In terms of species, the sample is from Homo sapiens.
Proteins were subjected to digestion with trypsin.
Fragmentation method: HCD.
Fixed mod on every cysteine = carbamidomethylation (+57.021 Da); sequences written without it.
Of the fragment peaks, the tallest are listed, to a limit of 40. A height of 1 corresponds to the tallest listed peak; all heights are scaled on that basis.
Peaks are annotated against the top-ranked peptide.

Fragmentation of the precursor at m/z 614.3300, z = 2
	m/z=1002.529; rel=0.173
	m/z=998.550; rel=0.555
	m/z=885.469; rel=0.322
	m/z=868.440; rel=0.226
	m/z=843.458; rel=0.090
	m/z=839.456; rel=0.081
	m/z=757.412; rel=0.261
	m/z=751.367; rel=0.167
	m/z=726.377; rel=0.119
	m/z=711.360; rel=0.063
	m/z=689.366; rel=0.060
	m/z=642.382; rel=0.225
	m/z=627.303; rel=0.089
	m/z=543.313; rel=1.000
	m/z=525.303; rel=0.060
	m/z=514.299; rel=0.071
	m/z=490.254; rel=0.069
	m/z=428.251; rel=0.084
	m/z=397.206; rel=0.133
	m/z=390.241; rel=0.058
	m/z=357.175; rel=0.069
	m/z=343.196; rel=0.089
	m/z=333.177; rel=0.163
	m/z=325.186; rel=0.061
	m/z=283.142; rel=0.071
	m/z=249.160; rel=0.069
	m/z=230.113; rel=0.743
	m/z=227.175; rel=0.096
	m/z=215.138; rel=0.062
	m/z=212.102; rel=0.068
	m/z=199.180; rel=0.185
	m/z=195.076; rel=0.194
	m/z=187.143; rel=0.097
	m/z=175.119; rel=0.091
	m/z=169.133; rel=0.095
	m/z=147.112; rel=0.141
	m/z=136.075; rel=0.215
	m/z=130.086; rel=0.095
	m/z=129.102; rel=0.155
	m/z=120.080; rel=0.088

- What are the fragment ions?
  {"y1": 147.11, "y3": 333.18, "y5": 543.31, "y6": 642.38, "y7": 757.41, "y8": 885.47, "y9": 998.55, "b2": 230.11, "b3": 343.20, "y1-H2O": 129.10, "y1-NH3": 130.09, "y4-H2O": 428.25, "y5-H2O": 525.30, "y8-NH3": 868.44, "b2-H2O": 212.10, "b3-H2O": 325.19, "internal LQD": 357.18, "internal PLGE": 397.21}

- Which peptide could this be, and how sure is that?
  TQLQDVPLGEK [99%]

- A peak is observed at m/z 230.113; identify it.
  m/z 230.113 is due to b2, that is, the first 2 residues (TQ), charge 1+.

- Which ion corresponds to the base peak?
  m/z 543.313 is labelled y5, which refers to the last 5 residues (PLGEK), charge 1+.

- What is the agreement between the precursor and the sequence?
  With a calculated m/z of 614.3326, the error comes to -4.2 ppm.